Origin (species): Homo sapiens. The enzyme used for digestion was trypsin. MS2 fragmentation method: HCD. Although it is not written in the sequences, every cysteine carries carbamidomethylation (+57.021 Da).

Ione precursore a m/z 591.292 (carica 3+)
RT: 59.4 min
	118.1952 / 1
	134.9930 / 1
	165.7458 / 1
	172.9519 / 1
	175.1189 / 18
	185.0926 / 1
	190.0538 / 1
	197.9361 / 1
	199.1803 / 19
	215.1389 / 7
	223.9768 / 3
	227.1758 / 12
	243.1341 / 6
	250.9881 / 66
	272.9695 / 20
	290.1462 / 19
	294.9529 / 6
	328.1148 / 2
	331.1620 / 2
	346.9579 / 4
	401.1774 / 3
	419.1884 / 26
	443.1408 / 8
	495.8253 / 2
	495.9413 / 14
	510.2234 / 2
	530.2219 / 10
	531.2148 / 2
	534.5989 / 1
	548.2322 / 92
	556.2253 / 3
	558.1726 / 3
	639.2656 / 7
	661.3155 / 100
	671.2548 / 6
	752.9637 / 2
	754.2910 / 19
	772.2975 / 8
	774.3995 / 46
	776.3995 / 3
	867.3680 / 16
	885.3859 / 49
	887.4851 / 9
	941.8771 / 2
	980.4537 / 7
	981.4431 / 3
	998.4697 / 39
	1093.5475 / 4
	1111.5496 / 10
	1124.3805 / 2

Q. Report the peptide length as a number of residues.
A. Number of residues: 15.

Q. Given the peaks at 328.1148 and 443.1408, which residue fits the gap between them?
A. Measured gap 115.0260 versus residue mass 115.0269: a match to aspartate (D).

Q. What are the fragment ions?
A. 175.1189 [y1+], 290.1462 [y2+], 419.1884 [y3+], 548.2322 [y4+], 661.3155 [y5+], 331.1620 [y5++], 774.3995 [y6+], 887.4851 [y7+], 328.1148 [b3+], 443.1408 [b4+], 558.1726 [b5+], 671.2548 [b6+], 772.2975 [b7+], 885.3859 [b8+], 998.4697 [b9+], 1111.5496 [b10+], 401.1774 [y3-H2O+], 530.2219 [y4-H2O+], 754.2910 [b7-H2O+], 867.3680 [b8-H2O+], 980.4537 [b9-H2O+], 1093.5475 [b10-H2O+], 185.0926 [a2+], 199.1803 [internal LL-CO], 215.1389 [internal LT], 227.1758 [internal LL], 243.1341 [internal LE], 556.2253 [internal PDDDL]

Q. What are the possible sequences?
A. DPDDDLTLLILEEDR (very high)